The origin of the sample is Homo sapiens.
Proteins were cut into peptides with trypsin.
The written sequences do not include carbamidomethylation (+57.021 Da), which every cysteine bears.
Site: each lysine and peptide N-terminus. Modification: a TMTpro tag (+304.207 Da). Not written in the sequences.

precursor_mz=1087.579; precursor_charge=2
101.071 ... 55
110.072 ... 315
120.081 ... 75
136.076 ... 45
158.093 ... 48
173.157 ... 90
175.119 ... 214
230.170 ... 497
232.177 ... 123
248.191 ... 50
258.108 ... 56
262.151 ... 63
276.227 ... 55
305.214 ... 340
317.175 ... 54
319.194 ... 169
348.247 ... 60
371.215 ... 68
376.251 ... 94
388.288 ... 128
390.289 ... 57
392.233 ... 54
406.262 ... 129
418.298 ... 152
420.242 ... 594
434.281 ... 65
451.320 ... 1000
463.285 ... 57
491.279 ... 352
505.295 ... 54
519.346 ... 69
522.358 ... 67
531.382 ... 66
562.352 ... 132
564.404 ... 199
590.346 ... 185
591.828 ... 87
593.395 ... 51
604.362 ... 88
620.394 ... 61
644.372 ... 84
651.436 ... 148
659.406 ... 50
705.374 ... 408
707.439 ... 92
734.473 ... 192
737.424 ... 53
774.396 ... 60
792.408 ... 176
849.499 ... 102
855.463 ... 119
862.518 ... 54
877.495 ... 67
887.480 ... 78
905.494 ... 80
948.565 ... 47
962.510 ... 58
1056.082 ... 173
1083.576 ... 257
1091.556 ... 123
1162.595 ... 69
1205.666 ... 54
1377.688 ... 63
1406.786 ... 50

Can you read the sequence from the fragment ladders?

The precursor appears at m/z 1087.579 with charge 2+; its neutral mass is 2173.143 Da.

y ions: C-terminus first, starting mass water plus a proton (19.018):
y1 451.320: +432.302 = K(+304.21)
y2 564.404: +113.084 = L/I
y3 651.436: +87.032 = S
What is left from the last y ion to MH+: 1522.71 = an unassigned stretch

From a start of one proton (1.007), the b ions read from the N-terminal end:
b1 420.242: +419.235 = D with the terminal +304.21
b2 491.279: +71.037 = A
b3 590.346: +99.067 = V
b4 705.374: +115.028 = D
b5 792.408: +87.034 = S
b6 905.494: +113.086 = L/I
b7 962.510: +57.016 = G
b8 1091.556: +129.046 = E
b9 1162.595: +71.039 = A

Between the cleavages of b 1162.595 and y 651.436, by the precursor mass: 361.13 = an unassigned stretch

Partial sequence: DAVDSLGEA<gap 361.13>SLK. Any L could be I.

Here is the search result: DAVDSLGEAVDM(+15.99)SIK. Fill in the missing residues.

Gap 361.13 -> VDM(+15.99) (361.131)
Calculated mass 2173.143 Da; observed 2173.143 Da.

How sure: 0.99
Annotated peaks:
258.108	GEA internal
305.214	intact tag
420.242	b1
451.320	y1
463.285	a2
491.279	b2
562.352	a3
564.404	y2
590.346	b3
651.436	y3
705.374	b4
734.473	y4-CH4SO
774.396	b5-H2O
792.408	b5
849.499	y5-CH4SO
877.495	a6
887.480	b6-H2O
905.494	b6
948.565	y6-CH4SO
962.510	b7
1091.556	b8
1162.595	b9
1205.666	y9-CH4SO